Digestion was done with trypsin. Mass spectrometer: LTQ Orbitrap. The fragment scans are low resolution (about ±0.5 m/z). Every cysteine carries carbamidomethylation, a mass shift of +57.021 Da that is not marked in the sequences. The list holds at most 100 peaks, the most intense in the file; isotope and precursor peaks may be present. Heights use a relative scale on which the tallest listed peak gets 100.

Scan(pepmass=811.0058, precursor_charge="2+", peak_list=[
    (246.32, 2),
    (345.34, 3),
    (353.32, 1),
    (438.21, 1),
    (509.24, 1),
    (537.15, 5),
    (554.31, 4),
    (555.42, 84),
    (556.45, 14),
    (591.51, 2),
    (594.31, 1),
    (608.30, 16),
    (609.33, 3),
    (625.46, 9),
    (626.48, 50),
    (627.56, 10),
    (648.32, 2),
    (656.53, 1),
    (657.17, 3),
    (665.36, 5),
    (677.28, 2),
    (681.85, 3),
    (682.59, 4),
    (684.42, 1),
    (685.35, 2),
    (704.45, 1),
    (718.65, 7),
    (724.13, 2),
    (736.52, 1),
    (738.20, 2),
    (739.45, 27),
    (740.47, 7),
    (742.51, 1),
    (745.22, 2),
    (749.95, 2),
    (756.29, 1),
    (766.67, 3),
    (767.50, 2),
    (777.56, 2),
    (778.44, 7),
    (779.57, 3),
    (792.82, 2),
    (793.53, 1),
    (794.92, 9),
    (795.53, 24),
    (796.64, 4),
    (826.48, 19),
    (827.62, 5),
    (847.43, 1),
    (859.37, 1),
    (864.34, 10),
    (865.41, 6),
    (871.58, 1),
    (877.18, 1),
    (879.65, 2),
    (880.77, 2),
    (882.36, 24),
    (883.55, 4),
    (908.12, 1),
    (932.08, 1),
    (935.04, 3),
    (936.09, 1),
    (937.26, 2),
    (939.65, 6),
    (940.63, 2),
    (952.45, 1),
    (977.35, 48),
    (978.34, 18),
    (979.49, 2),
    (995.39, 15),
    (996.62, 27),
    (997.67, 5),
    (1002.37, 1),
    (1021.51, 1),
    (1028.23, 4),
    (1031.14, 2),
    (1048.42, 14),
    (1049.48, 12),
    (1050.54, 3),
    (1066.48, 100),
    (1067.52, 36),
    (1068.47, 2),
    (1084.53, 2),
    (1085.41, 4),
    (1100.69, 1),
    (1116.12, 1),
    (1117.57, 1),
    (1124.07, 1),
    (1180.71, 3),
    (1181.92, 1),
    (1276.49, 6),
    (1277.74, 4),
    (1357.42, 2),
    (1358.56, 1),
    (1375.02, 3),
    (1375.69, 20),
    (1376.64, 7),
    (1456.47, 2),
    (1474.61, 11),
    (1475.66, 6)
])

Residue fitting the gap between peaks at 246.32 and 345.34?
Gap of 99.02 observed, consistent with residue mass 99.07 for valine (V).

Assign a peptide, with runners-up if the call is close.
AANLALAGLSLAPLVVK, firm, 99%

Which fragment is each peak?
y2 246.32 | y3 345.34 | b6-NH3 537.15 | b6 554.31 | y5 555.42 | y5 isotope 556.45 | b7-NH3 or y6-H2O 608.30 | b7 625.46 | y6 or y13++ 626.48 | b8-NH3 665.36 | y7 739.45 | y7 isotope 740.47 | b9-H2O 777.56 | b9-NH3 778.44 | b9-NH3 isotope 779.57 | b9 795.53 | b9 isotope 796.64 | y8 826.48 | y8 isotope 827.62 | b10-H2O 864.34 | b10 882.36 | b10 isotope 883.55 | y9 939.65 | y9 isotope 940.63 | b11-H2O 977.35 | b11-H2O isotope 978.34 | b11 995.39 | y10 996.62 | y10 isotope 997.67 | b12-H2O 1048.42 | b12-H2O isotope 1049.48 | b12 1066.48 | y12 1180.71 | b15 1375.69 | b15 isotope 1376.64 | b16 1474.61 | b16 isotope 1475.66

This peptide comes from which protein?
Signal peptide peptidase 1 (SPP1, Q6ZGL9), residues 7 to 23; the same sequence is also encoded elsewhere (other genes: 1).

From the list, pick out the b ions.
b6, b7, b9, b10, b11, b12, b15 and b16.